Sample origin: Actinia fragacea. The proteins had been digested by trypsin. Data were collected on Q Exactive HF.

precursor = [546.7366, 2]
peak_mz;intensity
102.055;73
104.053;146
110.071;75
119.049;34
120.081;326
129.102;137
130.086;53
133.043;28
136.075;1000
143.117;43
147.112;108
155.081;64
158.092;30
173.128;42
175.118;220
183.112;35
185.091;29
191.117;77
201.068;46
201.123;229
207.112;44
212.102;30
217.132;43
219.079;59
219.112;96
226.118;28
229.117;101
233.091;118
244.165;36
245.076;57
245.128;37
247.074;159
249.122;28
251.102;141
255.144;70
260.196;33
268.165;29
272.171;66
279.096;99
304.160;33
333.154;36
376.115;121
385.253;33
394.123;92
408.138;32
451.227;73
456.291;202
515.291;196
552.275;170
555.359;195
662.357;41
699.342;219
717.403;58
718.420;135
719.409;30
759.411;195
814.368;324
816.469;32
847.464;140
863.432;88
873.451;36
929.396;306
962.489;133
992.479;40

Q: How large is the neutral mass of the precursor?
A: 1091.459 Da [(m/z − 1.00728) × 2].

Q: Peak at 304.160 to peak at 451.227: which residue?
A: The gap amounts to 147.067; the matching residue is phenylalanine (F) at residue mass 147.068.

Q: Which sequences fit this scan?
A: YDDFTFER - high

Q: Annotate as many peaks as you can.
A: imm E 102.055, imm F 120.081, imm Y 136.075, y1-NH3+ 158.092, y1+ 175.118, internal FT 249.122, a2+ 251.102, b2+ 279.096, y2+ 304.160, b3-H2O+ 376.115, b3+ 394.123, y3+ 451.227, y4+ 552.275, y5+ 699.342, y6+ 814.368, y7+ 929.396